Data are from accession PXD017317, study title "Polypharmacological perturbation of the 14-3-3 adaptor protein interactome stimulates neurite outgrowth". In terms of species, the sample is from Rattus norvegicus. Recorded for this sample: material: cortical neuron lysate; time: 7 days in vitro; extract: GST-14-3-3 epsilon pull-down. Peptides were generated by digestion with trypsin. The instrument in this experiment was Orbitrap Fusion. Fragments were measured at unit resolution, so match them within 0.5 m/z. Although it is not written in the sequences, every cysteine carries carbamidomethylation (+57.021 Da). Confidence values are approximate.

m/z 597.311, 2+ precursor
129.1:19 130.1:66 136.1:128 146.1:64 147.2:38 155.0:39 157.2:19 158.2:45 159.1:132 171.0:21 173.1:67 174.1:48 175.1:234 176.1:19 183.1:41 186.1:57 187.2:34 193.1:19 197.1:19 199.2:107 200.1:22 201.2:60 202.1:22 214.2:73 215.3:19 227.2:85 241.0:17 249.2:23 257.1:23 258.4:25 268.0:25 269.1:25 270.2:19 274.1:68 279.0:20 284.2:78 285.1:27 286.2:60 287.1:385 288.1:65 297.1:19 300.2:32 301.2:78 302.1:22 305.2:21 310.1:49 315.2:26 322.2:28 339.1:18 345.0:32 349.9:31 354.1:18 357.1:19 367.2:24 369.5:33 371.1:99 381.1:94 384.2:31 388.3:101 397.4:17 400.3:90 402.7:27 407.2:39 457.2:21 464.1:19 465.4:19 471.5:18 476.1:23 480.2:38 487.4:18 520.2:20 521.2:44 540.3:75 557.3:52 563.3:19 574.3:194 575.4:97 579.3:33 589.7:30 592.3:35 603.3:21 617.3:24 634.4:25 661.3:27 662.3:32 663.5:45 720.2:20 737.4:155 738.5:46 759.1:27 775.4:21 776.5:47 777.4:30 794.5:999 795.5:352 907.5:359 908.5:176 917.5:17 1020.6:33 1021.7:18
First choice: (+42.01)-MILGYWNVR
Estimated confidence: 99%
Modifications: acetylation on the N-terminus
Formula: C56H84N14O13S
Monoisotopic mass: 1192.6063 Da
Matched intensity: 58%
Bond coverage: 8 of 8
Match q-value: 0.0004
Residues the ladder does not order: none
Peak annotations:
136.1 Y immonium
146.1 a1
158.2 y1-NH3
159.1 W immonium
175.1 y1
269.1 b2-H2O
274.1 y2
287.1 b2
388.3 y3
400.3 b3
457.2 b4
557.3 y4-NH3
574.3 y4
575.4 y4 M+1
737.4 y5
738.5 y5 M+1
794.5 y6
795.5 y6 M+1
907.5 y7
908.5 y7 M+1
1020.6 y8
1021.7 y8 M+1